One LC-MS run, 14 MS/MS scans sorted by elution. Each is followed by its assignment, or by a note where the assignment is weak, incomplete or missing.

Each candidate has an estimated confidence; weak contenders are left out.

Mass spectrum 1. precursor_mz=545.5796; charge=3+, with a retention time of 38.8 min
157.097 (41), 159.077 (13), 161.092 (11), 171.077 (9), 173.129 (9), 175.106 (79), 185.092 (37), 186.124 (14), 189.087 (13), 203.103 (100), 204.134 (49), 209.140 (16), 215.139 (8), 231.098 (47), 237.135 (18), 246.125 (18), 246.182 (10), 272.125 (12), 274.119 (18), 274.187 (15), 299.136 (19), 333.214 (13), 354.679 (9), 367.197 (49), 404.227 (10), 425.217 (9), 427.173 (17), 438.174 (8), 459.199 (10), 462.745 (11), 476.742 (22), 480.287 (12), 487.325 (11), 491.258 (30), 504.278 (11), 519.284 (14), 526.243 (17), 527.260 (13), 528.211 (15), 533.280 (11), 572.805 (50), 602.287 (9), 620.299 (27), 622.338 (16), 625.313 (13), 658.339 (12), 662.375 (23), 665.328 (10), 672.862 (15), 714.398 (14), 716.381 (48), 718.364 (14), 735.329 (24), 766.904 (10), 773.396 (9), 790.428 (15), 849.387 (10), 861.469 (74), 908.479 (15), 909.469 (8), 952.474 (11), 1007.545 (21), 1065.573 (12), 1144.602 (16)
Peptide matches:
1. SWH(ox)VVM(ox)QDESTQR | 25%
2. SW(ox)HVVM(ox)QDESTQR | 15%
Observed mass: 1633.717 Da
Peaks accounted for (best match):
491.258: y4
620.299: y5
735.329: y6
274.119: b2
246.125: a2
427.173: b3
526.243: b4
625.313: b5
404.227: y3
602.287: y5-H2O

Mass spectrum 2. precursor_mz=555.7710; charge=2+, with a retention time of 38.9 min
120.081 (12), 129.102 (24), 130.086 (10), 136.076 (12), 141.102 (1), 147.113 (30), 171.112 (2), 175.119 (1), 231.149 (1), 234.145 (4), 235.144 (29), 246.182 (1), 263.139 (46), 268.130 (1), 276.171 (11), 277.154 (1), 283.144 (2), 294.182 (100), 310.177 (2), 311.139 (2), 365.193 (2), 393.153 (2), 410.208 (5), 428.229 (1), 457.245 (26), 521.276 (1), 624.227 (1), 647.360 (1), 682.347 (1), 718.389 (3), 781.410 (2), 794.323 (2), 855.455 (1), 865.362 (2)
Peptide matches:
1. (+26)-NDHAC(cam)LGAVK | 80%
Observed mass: 1109.527 Da
Peaks accounted for:
147.113: y1
129.102: y1-H2O
130.086: y1-NH3
718.389: y7
794.323: b7
393.153: b3
865.362: b8
428.229: y8++
624.227: b5
246.182: y2
855.455: y8
647.360: y6

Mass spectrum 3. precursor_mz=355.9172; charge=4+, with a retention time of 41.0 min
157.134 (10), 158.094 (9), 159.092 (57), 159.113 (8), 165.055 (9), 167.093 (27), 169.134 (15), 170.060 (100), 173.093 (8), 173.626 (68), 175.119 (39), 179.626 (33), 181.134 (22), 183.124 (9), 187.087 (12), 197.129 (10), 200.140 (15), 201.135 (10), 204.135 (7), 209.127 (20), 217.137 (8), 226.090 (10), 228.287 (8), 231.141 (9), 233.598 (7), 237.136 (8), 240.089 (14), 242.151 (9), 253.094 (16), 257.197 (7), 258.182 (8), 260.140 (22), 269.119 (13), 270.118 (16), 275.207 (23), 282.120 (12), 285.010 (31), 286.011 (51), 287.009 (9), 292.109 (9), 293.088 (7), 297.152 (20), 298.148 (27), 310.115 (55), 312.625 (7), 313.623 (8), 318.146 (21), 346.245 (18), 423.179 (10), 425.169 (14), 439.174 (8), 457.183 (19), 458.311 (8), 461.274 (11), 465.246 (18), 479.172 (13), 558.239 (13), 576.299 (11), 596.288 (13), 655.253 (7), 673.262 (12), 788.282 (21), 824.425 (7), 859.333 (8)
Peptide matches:
1. TWDH(cam)FTDDAKK | 35%
2. (cam)-TWDHFTDDAKK | 20%
3. TWD(cam)HFTDDAKK | 5%
Observed mass: 1419.640 Da
Peaks accounted for (best match):
173.626: y3++
159.092: imm. W
275.207: y2
260.140: a2
457.183: DH(cam)F internal
346.245: y3
461.274: y4
576.299: y5
423.179: b6++
231.141: y4++
258.182: y2-NH3
257.197: y2-H2O
824.425: y7

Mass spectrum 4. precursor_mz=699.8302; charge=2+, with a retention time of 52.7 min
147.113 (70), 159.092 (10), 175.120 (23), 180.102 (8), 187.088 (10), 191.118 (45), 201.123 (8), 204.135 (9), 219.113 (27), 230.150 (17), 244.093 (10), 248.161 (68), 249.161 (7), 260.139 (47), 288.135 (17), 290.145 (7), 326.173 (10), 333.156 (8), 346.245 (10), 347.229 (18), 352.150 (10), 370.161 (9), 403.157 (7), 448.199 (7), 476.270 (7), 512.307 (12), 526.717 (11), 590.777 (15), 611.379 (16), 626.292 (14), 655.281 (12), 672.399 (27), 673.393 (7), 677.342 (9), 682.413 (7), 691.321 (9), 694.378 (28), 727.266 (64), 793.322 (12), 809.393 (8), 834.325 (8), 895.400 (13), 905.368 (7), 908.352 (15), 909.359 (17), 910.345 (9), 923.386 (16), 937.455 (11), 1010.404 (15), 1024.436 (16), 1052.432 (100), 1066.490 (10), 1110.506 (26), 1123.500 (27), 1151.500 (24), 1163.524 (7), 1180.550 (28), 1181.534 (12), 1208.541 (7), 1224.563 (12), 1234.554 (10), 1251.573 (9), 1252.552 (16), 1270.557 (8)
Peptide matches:
1. FANEQDPVEVTK with a sodium ion in place of a proton (+21.982 Da) (unlocalised) | 90%
Observed mass: 1397.646 Da
Peaks accounted for:
1052.432: b9
147.113: y1
248.161: y2
727.266: b6
191.118: a2
1180.550: y10
672.399: y6
1123.500: a10
219.113: b2
1151.500: b10
347.229: y3
230.150: y2-H2O
1024.436: a9
923.386: b8
1252.552: b11
590.777: y10++
626.292: y11++
937.455: y8
1066.490: y9
326.173: PVE internal
244.093: NE internal
1251.573: y11
691.321: parent-NH3++
809.393: y7
201.123: VT internal
333.156: b3
1163.524: y10-NH3
476.270: y4
905.368: b8-H2O

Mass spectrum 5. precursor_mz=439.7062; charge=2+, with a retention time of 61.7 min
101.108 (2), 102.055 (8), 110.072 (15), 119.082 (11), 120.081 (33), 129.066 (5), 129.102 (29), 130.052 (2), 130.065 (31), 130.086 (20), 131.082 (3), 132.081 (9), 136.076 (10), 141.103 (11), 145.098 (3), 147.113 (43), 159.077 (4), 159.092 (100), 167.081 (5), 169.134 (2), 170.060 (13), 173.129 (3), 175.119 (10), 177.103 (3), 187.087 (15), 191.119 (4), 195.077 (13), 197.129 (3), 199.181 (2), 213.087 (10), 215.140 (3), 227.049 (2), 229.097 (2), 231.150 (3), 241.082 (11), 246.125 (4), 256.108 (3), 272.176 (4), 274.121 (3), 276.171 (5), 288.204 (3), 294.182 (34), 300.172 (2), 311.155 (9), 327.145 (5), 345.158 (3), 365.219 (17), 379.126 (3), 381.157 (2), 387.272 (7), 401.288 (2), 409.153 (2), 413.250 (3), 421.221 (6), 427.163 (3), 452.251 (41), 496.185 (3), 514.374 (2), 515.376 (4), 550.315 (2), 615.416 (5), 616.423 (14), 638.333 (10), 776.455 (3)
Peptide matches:
1. EE(-h2o)WSAFK | 50%
2. E(-h2o)EWSAFK | 40%
Observed mass: 877.398 Da
Peaks accounted for (best match):
159.092: imm. W
147.113: y1
452.251: y4
294.182: y2
120.081: imm. F
129.102: y1-H2O
130.086: y1-NH3
365.219: y3
241.082: b2
638.333: y5
213.087: a2
311.155: y5-NH3++
102.055: a1
276.171: y2-H2O
327.145: WSA-H2O internal
159.077: SA internal
246.125: WS-CO internal
496.185: b4-H2O
427.163: b3
131.082: SA-CO internal
256.108: WS-H2O internal
345.158: WSA internal
274.121: WS internal
101.108: imm. K
409.153: b3-H2O

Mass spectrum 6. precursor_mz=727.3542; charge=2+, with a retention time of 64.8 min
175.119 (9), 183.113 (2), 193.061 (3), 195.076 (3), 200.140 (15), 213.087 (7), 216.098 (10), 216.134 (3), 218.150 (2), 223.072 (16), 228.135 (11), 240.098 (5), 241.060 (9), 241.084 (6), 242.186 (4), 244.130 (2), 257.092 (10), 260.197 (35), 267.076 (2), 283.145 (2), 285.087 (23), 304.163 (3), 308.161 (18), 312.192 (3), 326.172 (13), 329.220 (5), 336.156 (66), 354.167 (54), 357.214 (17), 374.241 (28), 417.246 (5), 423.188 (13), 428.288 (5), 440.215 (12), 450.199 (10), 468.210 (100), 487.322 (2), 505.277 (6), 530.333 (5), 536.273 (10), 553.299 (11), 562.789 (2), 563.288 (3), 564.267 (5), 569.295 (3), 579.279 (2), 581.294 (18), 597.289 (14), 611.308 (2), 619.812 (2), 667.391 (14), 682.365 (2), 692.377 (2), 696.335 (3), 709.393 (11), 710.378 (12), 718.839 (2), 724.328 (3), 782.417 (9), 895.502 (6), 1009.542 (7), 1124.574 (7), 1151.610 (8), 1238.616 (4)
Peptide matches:
1. TNNN(deam)NIDHLLER | 90%
Molecular formula: C59H96N20O23
Bonds covered: 10 of 11
Observed mass: 1452.694 Da
Peaks accounted for:
667.391: y5
216.098: b2
782.417: y6
175.119: y1
1009.542: y8
1124.574: y9
505.277: y8++
895.502: y7
417.246: y3
530.333: y4
1238.616: y10
304.163: y2
563.288: y9++ M+1
619.812: y10++
562.789: y9++
718.839: parent-NH3++

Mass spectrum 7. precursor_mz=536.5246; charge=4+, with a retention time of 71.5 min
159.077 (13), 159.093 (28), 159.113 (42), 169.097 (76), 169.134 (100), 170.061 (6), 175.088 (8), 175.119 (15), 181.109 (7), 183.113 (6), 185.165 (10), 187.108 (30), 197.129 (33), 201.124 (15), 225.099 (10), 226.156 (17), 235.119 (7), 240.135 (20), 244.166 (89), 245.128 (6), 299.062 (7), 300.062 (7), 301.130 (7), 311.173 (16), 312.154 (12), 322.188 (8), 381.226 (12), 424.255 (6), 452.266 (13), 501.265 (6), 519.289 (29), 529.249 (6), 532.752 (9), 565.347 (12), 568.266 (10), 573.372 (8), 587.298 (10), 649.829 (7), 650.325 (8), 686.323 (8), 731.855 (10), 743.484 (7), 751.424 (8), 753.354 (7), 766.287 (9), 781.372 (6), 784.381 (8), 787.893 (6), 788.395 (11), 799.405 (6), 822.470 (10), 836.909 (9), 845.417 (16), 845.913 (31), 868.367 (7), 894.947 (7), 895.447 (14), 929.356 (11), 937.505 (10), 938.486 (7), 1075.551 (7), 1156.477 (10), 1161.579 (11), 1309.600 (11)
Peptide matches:
1. VSAPVN(deam)LYHSHDAWLAHPK | 75%
Observed mass: 2142.069 Da
Peaks accounted for:
169.134: PV-CO internal
244.166: y2
169.097: b2-H2O
159.113: a2
197.129: PV internal
845.913: y14++ M+1
187.108: b2
159.093: imm. W
240.135: b3-H2O
226.156: y2-H2O
845.417: y14++
895.447: y15++ M+1
159.077: SA internal
452.266: y4
312.154: PVN(deam) internal
381.226: y3
565.347: y5
1161.579: y10
788.395: y13++ M+1
822.470: y7
937.505: y8
225.099: HS internal
836.909: y14-NH3++
322.188: LAH internal
751.424: y6
649.829: y11++
235.119: HP internal
894.947: y15++
301.130: YH internal
787.893: y13++
781.372: b14-NH3++

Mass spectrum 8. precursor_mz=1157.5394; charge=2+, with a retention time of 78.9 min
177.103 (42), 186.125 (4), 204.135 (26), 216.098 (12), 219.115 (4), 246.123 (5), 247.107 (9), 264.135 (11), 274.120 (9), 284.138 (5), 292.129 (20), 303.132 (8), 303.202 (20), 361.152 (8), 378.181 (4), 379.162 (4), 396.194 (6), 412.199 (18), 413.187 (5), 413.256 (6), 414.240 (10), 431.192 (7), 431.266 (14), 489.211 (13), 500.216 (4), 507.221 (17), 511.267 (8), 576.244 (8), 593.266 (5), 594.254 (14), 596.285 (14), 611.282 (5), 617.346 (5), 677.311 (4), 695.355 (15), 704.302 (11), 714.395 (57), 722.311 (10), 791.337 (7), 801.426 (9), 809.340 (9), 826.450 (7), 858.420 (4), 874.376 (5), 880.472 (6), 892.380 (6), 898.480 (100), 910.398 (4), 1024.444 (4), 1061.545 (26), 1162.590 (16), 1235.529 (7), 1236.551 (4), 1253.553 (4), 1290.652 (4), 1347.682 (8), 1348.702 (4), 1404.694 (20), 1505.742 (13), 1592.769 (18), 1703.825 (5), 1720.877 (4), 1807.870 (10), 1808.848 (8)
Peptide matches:
1. (cam)-FSSQSQSTGGQTYPSPWQVGK | 70%
Observed mass: 2313.064 Da
Peaks accounted for:
898.480: y8
714.395: y6
177.103: a1
1061.545: y9
204.135: y2
1404.694: y13
292.129: b2
303.202: y3
1592.769: y15
412.199: PWQ internal
507.221: b4
1162.590: y10
695.355: PSPWQV internal
431.266: y4
594.254: b5
596.285: PSPWQ internal
489.211: b4-H2O
1505.742: y14
216.098: SQ internal
704.302: b6-H2O
264.135: a2
722.311: b6
1807.870: y17
414.240: y4-NH3
801.426: y7
274.120: b2-H2O
809.340: b7
361.152: b3-H2O
511.267: PWQV internal
1347.682: y12
303.132: SSQ internal
576.244: b5-H2O
431.192: SQSQ internal
1235.529: b12-H2O
791.337: b7-H2O
892.380: b8-H2O
880.472: y8-H2O
284.138: PW internal
617.346: y5
379.162: b3
186.125: y2-H2O
1290.652: y11
910.398: b8
1253.553: b12
1024.444: b10

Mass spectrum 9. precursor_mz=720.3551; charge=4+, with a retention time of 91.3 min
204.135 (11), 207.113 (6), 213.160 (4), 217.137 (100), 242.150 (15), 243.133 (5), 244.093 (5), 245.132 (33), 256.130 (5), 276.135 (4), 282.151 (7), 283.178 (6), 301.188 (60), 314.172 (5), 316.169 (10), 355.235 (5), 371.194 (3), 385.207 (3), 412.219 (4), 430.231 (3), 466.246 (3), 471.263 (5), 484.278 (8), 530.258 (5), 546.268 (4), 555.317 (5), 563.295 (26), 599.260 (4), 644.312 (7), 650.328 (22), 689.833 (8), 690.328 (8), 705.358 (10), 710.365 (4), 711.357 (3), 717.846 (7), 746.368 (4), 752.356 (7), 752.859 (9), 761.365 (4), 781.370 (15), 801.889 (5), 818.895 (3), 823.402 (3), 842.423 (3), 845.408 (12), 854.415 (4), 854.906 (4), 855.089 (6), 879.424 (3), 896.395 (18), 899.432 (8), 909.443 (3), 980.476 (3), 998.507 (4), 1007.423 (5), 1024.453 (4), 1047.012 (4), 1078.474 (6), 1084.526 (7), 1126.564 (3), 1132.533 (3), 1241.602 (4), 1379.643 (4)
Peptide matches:
1. MIAPTSK(cam)FYQYIHDQVGHGAFEPGK | 70%
Observed mass: 2877.391 Da
Peaks accounted for:
217.137: a2
301.188: y3
245.132: b2
204.135: y2
316.169: b3
705.358: y7
899.432: y9
689.833: y13++
855.089: y22+++
283.178: y3-H2O
244.093: DQ internal
1241.602: y12
412.219: y4-H2O
1047.012: y18++
998.507: y10
746.368: y14++
276.135: GAF internal
842.423: y8
1126.564: y11
818.895: y15-H2O++
430.231: y4

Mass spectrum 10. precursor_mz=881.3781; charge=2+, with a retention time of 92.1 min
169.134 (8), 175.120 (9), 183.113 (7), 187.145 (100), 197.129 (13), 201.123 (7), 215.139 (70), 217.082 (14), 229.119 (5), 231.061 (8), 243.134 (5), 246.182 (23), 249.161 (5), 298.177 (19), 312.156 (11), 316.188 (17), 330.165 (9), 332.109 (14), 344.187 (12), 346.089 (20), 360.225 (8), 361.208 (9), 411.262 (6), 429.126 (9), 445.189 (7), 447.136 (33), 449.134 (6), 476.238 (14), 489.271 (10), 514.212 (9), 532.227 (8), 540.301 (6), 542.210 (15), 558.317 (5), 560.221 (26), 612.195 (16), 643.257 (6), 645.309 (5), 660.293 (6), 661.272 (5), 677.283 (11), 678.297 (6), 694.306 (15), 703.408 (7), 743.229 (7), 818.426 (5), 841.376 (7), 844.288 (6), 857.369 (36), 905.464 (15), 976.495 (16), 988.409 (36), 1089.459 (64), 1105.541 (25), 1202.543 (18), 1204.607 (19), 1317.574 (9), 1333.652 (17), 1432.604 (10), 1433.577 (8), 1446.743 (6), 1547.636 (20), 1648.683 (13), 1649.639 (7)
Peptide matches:
1. ITDDDLTMYW(diox)DDVK | 90%
Molecular formula: C76H112N16O30S
Bonds covered: 12 of 13
Observed mass: 1760.742 Da
Peaks accounted for:
187.145: a2
215.139: b2
1089.459: y8
857.369: y6
988.409: y7
447.136: TDDD internal
560.221: b5
246.182: y2
1547.636: y12
346.089: DDD internal
1202.543: y9
612.195: YW(diox)DD internal
542.210: b5-H2O
694.306: y5
217.082: TD internal
476.238: y4
332.109: TDD internal
197.129: b2-H2O
1648.683: y13
344.187: y3-NH3
677.283: y5-NH3
312.156: b3-H2O
1432.604: y11
1317.574: y10
361.208: y3
330.165: b3
532.227: a5
231.061: DD internal
445.189: b4
201.123: DL-CO internal
449.134: W(diox)DD internal
229.119: DL internal

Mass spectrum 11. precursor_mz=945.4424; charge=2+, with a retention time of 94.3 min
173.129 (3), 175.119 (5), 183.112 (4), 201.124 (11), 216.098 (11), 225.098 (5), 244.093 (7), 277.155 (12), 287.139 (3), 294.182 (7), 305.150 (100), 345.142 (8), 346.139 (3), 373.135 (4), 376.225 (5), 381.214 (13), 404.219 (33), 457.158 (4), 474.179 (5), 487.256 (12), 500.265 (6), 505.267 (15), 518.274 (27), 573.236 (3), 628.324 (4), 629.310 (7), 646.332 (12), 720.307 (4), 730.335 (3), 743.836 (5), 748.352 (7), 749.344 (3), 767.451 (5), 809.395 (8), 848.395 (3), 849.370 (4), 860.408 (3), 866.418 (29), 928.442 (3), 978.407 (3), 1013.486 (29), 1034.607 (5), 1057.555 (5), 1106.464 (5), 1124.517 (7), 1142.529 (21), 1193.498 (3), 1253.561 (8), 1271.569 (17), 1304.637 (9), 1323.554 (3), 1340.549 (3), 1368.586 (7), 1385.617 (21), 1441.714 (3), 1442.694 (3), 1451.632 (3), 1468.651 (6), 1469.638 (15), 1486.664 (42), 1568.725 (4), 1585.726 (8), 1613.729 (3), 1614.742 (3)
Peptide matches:
1. (fo)-YLVTNEEFGYQHSFK | 85%
Molecular formula: C88H120N20O27
Bonds covered: 12 of 14
Observed mass: 1888.870 Da
Peaks accounted for:
305.150: b2
1486.664: y12
404.219: b3
1013.486: y8
866.418: y7
518.274: y4
1385.617: y11
1142.529: y9
1271.569: y10
1469.638: y12-NH3
505.267: b4
381.214: y3
277.155: a2
646.332: y5
487.256: b4-H2O
216.098: TN internal
201.124: VT internal
345.142: TNE internal
809.395: y6
1585.726: y13
1253.561: y10-H2O
244.093: NE internal
748.352: b6
294.182: y2
629.310: y5-NH3
1124.517: y9-H2O
1368.586: y11-NH3
500.265: y4-H2O
1468.651: y12-H2O
376.225: a3
225.098: HS internal
743.836: y12++
628.324: y5-H2O
373.135: NEE internal
183.112: VT-H2O internal
173.129: VT-CO internal
287.139: b2-H2O
730.335: b6-H2O

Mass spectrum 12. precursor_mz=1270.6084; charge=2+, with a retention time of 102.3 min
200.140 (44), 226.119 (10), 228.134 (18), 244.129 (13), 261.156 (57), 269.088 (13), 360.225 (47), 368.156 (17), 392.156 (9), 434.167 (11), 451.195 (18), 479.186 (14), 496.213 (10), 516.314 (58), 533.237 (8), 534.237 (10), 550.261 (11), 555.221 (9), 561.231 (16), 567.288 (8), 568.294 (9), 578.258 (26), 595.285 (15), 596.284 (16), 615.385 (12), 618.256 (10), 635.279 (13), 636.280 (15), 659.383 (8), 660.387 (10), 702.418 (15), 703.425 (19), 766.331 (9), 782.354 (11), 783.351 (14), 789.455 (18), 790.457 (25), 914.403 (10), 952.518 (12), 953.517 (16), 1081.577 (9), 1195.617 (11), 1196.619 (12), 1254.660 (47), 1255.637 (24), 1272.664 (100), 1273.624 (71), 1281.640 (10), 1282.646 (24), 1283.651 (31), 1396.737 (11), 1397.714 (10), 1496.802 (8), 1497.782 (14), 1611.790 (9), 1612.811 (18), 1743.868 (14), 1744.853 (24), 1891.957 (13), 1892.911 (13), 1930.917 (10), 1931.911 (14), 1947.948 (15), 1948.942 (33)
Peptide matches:
1. NID(-h2o)GNVGFMDTLSNQYSSVGVVNK | 40%
Observed mass: 2539.202 Da
Peaks accounted for:
516.314: y5
261.156: y2
360.225: y3
200.140: a2
578.258: b6-NH3
789.455: y8
228.134: b2
368.156: D(-h2o)GNV internal
702.418: y7
595.285: b6
479.186: b5-NH3
635.279: b7-NH3
244.129: y2-NH3
269.088: D(-h2o)GN internal
615.385: y6
952.518: y9
782.354: b8-NH3
496.213: b5
1281.640: y12
567.288: a6

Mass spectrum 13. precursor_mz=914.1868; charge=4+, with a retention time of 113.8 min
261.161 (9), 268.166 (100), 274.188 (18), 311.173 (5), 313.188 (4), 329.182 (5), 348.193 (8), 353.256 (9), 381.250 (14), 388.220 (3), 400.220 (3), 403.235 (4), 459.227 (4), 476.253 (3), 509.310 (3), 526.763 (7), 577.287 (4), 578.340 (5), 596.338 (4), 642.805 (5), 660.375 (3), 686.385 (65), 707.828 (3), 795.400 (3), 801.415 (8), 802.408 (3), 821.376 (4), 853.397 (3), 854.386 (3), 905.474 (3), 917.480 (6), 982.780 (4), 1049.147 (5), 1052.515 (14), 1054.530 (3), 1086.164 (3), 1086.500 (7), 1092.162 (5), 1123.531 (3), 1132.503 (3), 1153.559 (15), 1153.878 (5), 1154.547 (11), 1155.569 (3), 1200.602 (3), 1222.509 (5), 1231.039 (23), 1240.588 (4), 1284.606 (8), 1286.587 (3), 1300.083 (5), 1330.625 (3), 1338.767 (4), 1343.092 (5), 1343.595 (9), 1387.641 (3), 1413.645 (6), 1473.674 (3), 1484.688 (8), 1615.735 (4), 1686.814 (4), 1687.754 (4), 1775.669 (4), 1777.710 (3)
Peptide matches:
1. (+26)-VAAIQSIFISHPTGEMMQAMAEMTHNDPSVEVR | 90%
Bonds covered: 16 of 32
Observed mass: 3652.718 Da
Peaks accounted for:
268.166: b3
686.385: y6
1231.039: y22++
274.188: y2
1153.559: y10
1052.515: y9
381.250: b4
353.256: a4
1343.595: y24++ M+1
261.161: IF internal
801.415: y7
348.193: SIF internal
1484.688: y13
1284.606: y11
526.763: y9++
1413.645: y12
329.182: IQS internal
311.173: IQS-H2O internal
1343.092: y24++
1049.147: y28+++
642.805: y11++
403.235: y3
596.338: b6
1615.735: y14
313.188: AIQ internal
577.287: y10++
476.253: QSIF internal
509.310: b5
400.220: AIQS internal

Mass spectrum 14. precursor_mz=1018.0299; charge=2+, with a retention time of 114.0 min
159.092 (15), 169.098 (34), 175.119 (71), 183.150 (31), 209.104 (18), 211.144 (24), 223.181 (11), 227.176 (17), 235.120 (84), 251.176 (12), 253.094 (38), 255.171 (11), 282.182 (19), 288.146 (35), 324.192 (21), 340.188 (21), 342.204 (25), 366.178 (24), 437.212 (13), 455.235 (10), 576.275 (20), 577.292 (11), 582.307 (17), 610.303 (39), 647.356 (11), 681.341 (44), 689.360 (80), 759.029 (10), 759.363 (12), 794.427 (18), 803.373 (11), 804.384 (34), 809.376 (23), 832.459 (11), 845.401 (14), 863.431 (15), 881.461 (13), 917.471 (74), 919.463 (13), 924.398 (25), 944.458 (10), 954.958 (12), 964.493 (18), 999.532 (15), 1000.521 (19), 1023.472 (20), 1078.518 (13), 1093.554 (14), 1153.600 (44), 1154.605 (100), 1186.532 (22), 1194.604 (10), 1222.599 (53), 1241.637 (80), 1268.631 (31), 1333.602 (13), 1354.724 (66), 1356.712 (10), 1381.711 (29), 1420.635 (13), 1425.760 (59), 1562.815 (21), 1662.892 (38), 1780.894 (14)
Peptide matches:
1. (ac)-IVSMHALSPIVYMNYVR | 85%
Molecular formula: C93H147N23O24S2
Bonds covered: 9 of 16
Observed mass: 2034.045 Da
Peaks accounted for:
1154.605: y9
1241.637: y10
175.119: y1
1354.724: y11
1425.760: y12
681.341: b6
610.303: b5
342.204: b3
1562.815: y13
324.192: b3-H2O
794.427: b7
227.176: a2
582.307: a5
845.401: y6
1780.894: y15
881.461: b8
255.171: b2
455.235: b4-H2O

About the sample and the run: Species of origin: Bombyx mori. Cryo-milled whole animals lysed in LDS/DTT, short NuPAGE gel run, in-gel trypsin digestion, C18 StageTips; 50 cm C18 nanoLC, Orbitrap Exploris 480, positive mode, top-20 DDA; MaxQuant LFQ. Recorded for this sample: material: whole animal; time: egg, freshly laid (white); stage: egg. The sample was digested using trypsin. The mass spectrometer used was Orbitrap Exploris 480, with HCD as the fragmentation method.